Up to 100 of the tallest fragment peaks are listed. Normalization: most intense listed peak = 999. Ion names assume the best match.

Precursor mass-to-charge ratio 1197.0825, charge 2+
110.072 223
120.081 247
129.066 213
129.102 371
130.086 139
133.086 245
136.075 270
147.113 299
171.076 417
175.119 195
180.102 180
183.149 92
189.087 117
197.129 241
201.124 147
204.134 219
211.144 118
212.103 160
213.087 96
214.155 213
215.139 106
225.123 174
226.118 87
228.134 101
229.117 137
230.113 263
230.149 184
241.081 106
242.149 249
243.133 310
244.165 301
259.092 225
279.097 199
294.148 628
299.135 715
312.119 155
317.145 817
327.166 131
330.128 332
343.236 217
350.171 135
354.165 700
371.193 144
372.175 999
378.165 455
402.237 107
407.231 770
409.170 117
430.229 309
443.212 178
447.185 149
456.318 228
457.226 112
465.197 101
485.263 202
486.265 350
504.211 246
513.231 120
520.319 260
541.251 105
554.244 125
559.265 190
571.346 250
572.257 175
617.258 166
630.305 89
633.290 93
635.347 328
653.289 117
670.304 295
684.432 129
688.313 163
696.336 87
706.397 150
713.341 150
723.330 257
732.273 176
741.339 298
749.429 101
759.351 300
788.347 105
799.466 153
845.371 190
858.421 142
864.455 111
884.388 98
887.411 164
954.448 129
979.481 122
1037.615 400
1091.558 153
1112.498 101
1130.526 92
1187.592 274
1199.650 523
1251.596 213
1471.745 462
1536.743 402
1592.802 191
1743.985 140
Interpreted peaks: 129.102 -> y1-H2O, 130.086 -> y1-NH3, 147.113 -> y1, 171.076 -> b2-H2O, 189.087 -> b2, 228.134 -> internal AVG, 230.149 -> y2-CH4SO, 294.148 -> y2, 299.135 -> b3-H2O, 312.119 -> internal EEA-H2O, 317.145 -> b3, 330.128 -> internal EEA, 343.236 -> y3-CH4SO, 354.165 -> internal IEE-H2O, 371.193 -> internal QIE, 372.175 -> internal IEE, 402.237 -> a4, 407.231 -> y3, 430.229 -> b4, 443.212 -> internal IEEA, 456.318 -> y4-CH4SO, 457.226 -> internal LDDI, 520.319 -> y4, 571.346 -> y5-CH4SO, 635.347 -> y5, 670.304 -> b6-H2O, 684.432 -> y6-CH4SO, 688.313 -> b6, 741.339 -> b7-H2O, 759.351 -> b7, 858.421 -> b8, 1091.558 -> y9, 1187.592 -> y10-CH4SO, 1251.596 -> y10, 1471.745 -> y13-CH4SO
Hits:
1. STQIEEAVGNLC[Carbamidomethyl]LDDIDILM[Oxidation]K	confident
Chemical formula: C100H169N25O38S2
Theoretical neutral mass: 2392.1502 Da
Intensity explained: 49%
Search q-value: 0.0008
Neutral mass: 2392.150 Da

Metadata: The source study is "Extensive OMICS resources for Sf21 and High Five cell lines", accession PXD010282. Species listed for the study: Spodoptera frugiperda and Trichoplusia ni. Experimental condition: strain: Sf21; material: cells; extract: tryptic peptides, high pH reversed-phase prefractionated; method: MaxQuant Andromeda peak list, HCD FTMS. Enzymatic digestion was performed using trypsin. Where isotope peaks gave a fragment's charge, it was converted to its singly charged m/z.